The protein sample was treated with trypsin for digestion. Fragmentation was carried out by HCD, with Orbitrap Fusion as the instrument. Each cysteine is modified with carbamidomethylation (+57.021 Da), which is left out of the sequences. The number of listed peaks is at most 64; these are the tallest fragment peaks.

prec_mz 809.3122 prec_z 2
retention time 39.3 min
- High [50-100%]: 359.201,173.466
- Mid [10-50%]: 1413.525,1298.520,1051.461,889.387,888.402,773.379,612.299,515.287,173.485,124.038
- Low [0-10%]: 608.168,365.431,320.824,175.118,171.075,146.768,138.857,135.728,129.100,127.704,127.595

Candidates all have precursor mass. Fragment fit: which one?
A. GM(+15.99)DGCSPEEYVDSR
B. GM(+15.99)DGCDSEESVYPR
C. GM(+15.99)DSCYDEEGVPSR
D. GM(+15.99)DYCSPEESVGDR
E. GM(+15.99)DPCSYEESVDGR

C; GM(+15.99)DSCYDEEGVPSR. Count of matched b and y ions: 2 for A, 2 for B, 7 for C, 3 for D and 2 for E.

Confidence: very strong, 99%
Peak annotations: y1 175.118, y3 359.201, y5 515.287, y7 773.379, y8 888.402, y9 1051.461, y11 1298.520